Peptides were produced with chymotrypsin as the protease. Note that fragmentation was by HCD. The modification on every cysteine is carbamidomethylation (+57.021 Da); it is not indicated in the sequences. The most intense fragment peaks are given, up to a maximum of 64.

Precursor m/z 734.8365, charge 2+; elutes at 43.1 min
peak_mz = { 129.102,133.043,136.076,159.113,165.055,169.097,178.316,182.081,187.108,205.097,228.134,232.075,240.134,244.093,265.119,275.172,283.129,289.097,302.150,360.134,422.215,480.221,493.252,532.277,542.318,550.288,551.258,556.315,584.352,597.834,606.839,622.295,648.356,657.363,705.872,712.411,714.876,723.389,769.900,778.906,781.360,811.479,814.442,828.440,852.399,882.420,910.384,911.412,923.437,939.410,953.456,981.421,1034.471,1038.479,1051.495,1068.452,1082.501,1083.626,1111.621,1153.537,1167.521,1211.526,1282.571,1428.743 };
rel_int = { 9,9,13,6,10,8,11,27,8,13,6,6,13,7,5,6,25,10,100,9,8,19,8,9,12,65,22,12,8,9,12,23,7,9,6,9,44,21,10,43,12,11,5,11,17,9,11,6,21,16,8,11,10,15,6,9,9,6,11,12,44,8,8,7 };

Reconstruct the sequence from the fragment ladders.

At charge 2+, a precursor m/z of 734.8365 gives a neutral mass of 1467.658 Da.

y series, C-terminal residue first, counted from water plus a proton (19.018):
y1 205.097: +186.079 = W
y2 302.150: +97.053 = P
y 781.360: +479.210 = a stretch that the mass alone does not identify
y 852.399: +71.039 = A
y 923.437: +71.038 = A
y 1051.495: +128.058 = Q
y 1211.526: +160.031 = C(+57.02)
y 1282.571: +71.045 = A
Beyond the last y ion, up to the whole peptide (MH+): 186.09 = maybe W, or S + V; order not shown

b series, read from the N-terminus, starting from a proton (1.007):
b2 187.108: +186.101 = maybe S + V; order not shown
b 939.410: +752.302 = a stretch that the mass alone does not identify
b 1038.479: +99.069 = V
b 1167.521: +129.042 = E
Step from the last b ion to MH+ less water: 283.13 = maybe P + W; order not shown

The complement of y 781.360 lies 251.10 from b 939.410: maybe H + N; order not shown

Partial sequence: [186.101]ACQAA[251.10]VEPW.

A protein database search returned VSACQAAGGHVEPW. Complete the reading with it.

The gap of 186.101 is VS, calculated 186.100.
The gap of 251.10 is GGH, calculated 251.102.
Calculated mass 1467.656 Da; observed 1467.658 Da.

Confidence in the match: very strong
Assigned peaks: 205.097 [y1] | 302.150 [y2] | 781.360 [y7] | 852.399 [y8] | 923.437 [y9] | 1051.495 [y10] | 1211.526 [y11] | 1282.571 [y12] | 187.108 [b2] | 939.410 [b10] | 1038.479 [b11] | 1167.521 [b12] | 1034.471 [y10-NH3] | 169.097 [b2-H2O] | 240.134 [b3-H2O] | 159.113 [a2] | 911.412 [a10] | 360.134 [internal ACQ] | 133.043 [immonium C(cam)]
Probable second peptide in the scan: LREGKQVGSGVTTDQVQAEAKESGPTTY, 4+, precursor 734.87. Ions: 182.081 [y1] | 283.129 [y2] | 584.352 [b5] | 712.411 [b6] | 811.479 [b7] | 882.420 [y8] | 953.456 [y9] | 1082.501 [y10] | 1111.621 [b11] | 1153.537 [y11] | 1428.743 [b14]